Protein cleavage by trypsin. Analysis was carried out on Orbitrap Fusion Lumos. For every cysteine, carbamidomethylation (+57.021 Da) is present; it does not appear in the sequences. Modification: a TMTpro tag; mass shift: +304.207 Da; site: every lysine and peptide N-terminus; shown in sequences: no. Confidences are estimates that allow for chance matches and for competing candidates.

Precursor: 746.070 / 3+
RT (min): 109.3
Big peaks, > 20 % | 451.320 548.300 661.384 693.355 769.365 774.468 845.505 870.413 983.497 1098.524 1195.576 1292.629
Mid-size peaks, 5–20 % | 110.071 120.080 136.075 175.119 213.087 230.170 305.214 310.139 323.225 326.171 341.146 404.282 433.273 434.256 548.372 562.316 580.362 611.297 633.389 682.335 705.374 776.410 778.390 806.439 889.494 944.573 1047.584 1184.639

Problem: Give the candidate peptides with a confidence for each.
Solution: QDLLAVPPDLTSAAAMYR (prob. 99%)

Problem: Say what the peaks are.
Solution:
175.119: y1
611.297: y5
682.335: y6
769.365: y7
870.413: y8
983.497: y9
1098.524: y10
1195.576: y11
1292.629: y12
433.273: b1
548.300: b2
661.384: b3
774.468: b4
845.505: b5
944.573: b6
633.389: a3
213.087: int. PD
310.139: int. PPD
326.171: int. PDL
136.075: immonium Y
305.214: cleaved tag

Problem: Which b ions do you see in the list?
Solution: b1, b2, b3, b4, b5 and b6.

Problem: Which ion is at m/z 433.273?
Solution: m/z 433.273 represents b1, namely the first residue (Q), charge 1+.